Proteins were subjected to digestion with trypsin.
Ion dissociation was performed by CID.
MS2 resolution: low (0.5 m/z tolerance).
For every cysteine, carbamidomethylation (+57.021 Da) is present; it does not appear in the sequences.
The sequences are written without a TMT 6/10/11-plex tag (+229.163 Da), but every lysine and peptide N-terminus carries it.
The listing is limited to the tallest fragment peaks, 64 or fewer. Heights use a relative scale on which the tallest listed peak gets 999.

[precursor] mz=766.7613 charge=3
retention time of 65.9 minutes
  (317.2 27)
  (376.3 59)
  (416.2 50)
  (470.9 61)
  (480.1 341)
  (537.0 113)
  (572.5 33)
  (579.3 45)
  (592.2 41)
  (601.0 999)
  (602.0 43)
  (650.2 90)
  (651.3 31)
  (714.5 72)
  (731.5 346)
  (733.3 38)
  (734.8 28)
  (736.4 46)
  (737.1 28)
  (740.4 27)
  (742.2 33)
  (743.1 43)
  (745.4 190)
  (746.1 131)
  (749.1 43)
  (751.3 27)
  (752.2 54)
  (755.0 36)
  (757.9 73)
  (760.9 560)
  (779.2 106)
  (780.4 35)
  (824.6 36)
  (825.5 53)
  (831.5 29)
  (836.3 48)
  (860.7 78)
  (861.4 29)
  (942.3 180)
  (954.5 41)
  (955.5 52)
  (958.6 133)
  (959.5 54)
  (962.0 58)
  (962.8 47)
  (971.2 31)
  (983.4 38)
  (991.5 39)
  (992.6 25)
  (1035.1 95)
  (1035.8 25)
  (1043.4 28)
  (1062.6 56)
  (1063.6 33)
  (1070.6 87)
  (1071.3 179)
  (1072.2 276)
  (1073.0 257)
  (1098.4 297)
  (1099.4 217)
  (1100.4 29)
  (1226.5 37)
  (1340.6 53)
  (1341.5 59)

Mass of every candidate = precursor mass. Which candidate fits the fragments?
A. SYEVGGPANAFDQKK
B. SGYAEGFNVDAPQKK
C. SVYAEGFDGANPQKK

Choose C, SVYAEGFDGANPQKK.

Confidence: 99%
Peak annotations: b1 at 317.2 | y1 at 376.3 | b2 at 416.2 | y4++ at 480.1 | y5++ at 537.0 | b3 at 579.3 | y7++ at 601.0 | b4 at 650.2 | b4 M+1 at 651.3 | y9++ at 731.5 | b5 at 779.2 | b5 M+1 at 780.4 | b6 at 836.3 | y12++ at 860.7 | y13++ at 942.3 | y4 at 958.6 | y4 M+1 at 959.5 | b14++ at 962.0 | b7 at 983.4 | y14++ at 991.5 | b8 at 1098.4 | b8 M+1 at 1099.4 | b10 at 1226.5 | b11 at 1340.6